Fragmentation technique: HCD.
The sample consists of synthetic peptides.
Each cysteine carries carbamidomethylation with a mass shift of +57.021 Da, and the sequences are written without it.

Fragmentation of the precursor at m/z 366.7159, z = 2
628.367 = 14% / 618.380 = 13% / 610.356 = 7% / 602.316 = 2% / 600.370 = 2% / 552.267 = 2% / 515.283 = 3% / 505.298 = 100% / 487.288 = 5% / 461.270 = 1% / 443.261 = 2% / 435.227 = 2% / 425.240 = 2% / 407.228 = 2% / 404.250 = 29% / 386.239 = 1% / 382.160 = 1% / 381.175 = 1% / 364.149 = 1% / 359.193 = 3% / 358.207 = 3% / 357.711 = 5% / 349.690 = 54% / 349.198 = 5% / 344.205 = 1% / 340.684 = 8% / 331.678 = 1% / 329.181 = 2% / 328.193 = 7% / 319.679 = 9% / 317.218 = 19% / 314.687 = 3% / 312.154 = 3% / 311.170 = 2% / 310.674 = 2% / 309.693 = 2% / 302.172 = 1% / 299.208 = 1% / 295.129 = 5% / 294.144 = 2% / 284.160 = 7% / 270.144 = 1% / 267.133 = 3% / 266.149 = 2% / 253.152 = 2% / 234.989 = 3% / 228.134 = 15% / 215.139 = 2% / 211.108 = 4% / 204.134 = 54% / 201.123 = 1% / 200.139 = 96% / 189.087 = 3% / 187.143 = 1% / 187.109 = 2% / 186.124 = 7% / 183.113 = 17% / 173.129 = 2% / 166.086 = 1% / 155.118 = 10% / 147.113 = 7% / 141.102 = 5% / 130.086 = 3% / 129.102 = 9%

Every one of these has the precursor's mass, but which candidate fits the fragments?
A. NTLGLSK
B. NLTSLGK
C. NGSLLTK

Candidate B.

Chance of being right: 0.99
Ions assigned: 147.11 is y1 +K | 204.13 is y2 +G | 317.22 is y3 +L | 404.25 is y4 +S | 505.30 is y5 +T | 253.15 is y5^2 | 618.38 is y6 +L | 309.69 is y6^2 | 228.13 is b2 +NL | 329.18 is b3 +T | 129.10 is y1-H2O | 130.09 is y1-NH3 | 186.12 is y2-H2O | 187.11 is y2-NH3 | 299.21 is y3-H2O | 386.24 is y4-H2O | 487.29 is y5-H2O | 600.37 is y6-H2O | 211.11 is b2-NH3 | 311.17 is b3-H2O | 312.15 is b3-NH3 | 200.14 is a2 | 357.71 is parent-H2O^2 | 358.21 is parent-NH3^2 | 173.13 is int(SL-CO) | 183.11 is int(SL-H2O) | 187.14 is int(LT-CO) | 189.09 is int(TS) | 201.12 is int(SL) | 215.14 is int(LT) | 284.16 is int(LTS-H2O) | 302.17 is int(LTS) | 359.19 is int(TSLG)